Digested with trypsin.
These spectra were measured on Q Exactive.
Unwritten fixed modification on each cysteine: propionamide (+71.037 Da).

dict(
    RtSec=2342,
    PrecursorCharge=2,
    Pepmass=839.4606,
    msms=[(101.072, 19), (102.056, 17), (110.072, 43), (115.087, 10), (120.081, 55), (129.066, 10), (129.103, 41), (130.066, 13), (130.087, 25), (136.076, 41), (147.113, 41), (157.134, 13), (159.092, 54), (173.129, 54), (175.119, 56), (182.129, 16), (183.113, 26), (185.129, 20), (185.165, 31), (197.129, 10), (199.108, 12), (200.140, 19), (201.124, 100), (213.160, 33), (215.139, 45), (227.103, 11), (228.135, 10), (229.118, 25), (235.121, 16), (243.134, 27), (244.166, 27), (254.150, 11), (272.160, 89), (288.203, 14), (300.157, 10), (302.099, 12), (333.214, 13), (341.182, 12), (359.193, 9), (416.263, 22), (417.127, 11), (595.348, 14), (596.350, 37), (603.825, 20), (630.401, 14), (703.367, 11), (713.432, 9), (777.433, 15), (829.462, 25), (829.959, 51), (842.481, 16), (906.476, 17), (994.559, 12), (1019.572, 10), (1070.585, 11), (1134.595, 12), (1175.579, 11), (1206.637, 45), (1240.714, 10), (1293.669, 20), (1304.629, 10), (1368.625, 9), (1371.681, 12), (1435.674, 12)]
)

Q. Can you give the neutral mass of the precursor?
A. 1676.907 Da, from (m/z − 1.00728) × 2.

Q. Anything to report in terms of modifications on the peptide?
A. No, none to report.

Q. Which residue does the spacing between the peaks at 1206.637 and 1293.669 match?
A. The step is 87.032; serine (S) has residue mass 87.032 and matches it.

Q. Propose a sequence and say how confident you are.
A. {"SLALSPDGQTLYVSVK": 0.99}

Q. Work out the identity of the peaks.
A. 101.072 (immonium Q), 129.103 (y1-H2O), 130.087 (y1-NH3), 136.076 (immonium Y), 147.113 (y1), 173.129 (a2), 183.113 (b2-H2O), 201.124 (b2), 244.166 (a3), 254.150 (b3-H2O), 272.160 (b3), 333.214 (y3), 595.348 (y5), 603.825 (y11 2+), 994.559 (y9), 1206.637 (y11), 1293.669 (y12)